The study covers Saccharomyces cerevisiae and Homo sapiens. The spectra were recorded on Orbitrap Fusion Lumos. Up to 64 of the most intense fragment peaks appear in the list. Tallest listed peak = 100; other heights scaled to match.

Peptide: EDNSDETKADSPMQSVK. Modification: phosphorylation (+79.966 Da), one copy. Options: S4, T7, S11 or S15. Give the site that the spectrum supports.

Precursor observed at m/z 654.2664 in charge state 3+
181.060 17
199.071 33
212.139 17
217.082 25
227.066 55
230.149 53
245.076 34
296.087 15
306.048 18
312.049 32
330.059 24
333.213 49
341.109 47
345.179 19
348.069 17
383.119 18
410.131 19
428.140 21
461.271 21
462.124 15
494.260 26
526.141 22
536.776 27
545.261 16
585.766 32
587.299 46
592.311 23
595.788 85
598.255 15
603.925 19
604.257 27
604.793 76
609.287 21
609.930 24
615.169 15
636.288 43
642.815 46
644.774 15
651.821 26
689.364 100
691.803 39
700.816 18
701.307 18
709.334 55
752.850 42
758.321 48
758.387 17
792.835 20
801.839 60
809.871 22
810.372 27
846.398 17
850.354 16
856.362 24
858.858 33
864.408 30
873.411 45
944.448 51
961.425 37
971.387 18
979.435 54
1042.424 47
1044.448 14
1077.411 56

Agreement with y10^2 at 585.766, y7 at 856.362 and y9 at 1042.424 is found for S11 but not for T7. The fragment evidence, y3 at 333.213, y5 at 592.311 and y6 at 689.364, agrees with S11 but not with S15. The fragment evidence, y11^2 at 636.288, y13^2 at 758.321 and y9 at 1042.424, agrees with S11 but not with S4. The site of modification is S11; the peptide is EDNSDETKADS[Phospho]PMQSVK.

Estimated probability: 0.99
Annotated peaks: 212.139 internal-TK-H2O, 217.082 a2, 227.066 b2-H2O, 230.149 internal-TK, 245.076 b2, 333.213 y3, 341.109 b3-H2O, 428.140 b4-H2O, 461.271 y4, 536.776 y10-H3PO4^2, 585.766 y10^2, 587.299 y11-H3PO4^2, 592.311 y5, 636.288 y11^2, 651.821 y12-H3PO4^2, 689.364 y6, 691.803 y12-H2O^2, 700.816 y12^2, 701.307 y12^2 13C, 709.334 y13-H3PO4^2, 752.850 y14-H3PO4^2, 758.321 y13^2, 758.387 y7-H3PO4, 792.835 y14-H2O^2, 801.839 y14^2, 809.871 y15-H3PO4^2, 810.372 y15-H3PO4^2 13C, 850.354 y15-NH3^2, 856.362 y7, 858.858 y15^2, 873.411 y8-H3PO4, 944.448 y9-H3PO4, 971.387 y8, 1042.424 y9